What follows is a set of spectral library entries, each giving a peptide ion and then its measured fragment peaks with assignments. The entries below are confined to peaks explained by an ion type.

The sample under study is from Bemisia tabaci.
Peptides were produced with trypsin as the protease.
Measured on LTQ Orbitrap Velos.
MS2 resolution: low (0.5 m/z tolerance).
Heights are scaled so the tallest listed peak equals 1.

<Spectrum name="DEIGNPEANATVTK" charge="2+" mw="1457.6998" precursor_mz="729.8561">
<mz_values>245.11 248.33 415.35 448.37 465.99 511.19 512.21 519.28 522.63 529.15 607.84 633.36 704.33 720.67 738.17 809.35 833.47 930.39 931.37 994.30 1011.35 1044.35 1101.34 1102.39 1211.36 1212.41</mz_values>
<intensity_values>0.05 0.04 0.04 0.06 0.10 0.04 0.06 0.04 0.03 0.20 0.37 0.07 0.09 0.14 0.03 0.03 0.03 1.00 0.41 0.03 0.04 0.11 0.29 0.09 0.05 0.03</intensity_values>
<annotation>"b2" "y2" "b4" "y4" "y9²⁺" "b5-H2O" "b5-NH3" "y5" "y10²⁺" "b5" "y12²⁺" "y6" "y7" "precursor-H2O²⁺" "b7-NH3" "b8-NH3" "y8" "y9" "y9 iso1" "b10-NH3" "b10" "y10" "y11" "y11 iso1" "b12" "b12 iso1"</annotation>
</Spectrum>
ID confidence: high, 99%